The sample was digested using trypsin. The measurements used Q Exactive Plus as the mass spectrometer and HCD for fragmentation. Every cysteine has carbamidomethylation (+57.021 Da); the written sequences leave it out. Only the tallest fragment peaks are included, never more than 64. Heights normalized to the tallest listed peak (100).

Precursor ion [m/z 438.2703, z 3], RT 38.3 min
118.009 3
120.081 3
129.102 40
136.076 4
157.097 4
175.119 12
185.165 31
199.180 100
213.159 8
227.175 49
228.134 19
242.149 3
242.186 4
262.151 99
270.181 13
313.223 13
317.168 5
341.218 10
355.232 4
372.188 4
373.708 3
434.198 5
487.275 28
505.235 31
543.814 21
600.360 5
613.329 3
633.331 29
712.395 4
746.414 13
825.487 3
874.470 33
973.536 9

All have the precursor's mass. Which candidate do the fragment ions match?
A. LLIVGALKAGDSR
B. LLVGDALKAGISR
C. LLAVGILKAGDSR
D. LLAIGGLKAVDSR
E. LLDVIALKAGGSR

Answer: A
Count of matched b and y ions: 14 for A, 5 for B, 11 for C, 5 for D and 5 for E.

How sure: 99%
Marked peaks:
m/z 199.180: a2+
m/z 262.151: y2+
m/z 227.175: b2+
m/z 129.102: internal-VG-CO
m/z 874.470: y9+
m/z 505.235: y5+
m/z 185.165: internal-IV-CO
m/z 633.331: y6+
m/z 487.275: y10++
m/z 543.814: y11++
m/z 228.134: internal-VGA
m/z 746.414: y7+
m/z 313.223: internal-ALK
m/z 270.181: internal-IVG
m/z 175.119: y1+
m/z 341.218: internal-IVGA
m/z 973.536: y10+
m/z 213.159: internal-IV
m/z 434.198: y4+
m/z 317.168: y6++
m/z 600.360: y12++
m/z 242.186: internal-LK
m/z 372.188: internal-KAGD
m/z 157.097: internal-VG
m/z 242.149: internal-GAL
m/z 373.708: y7++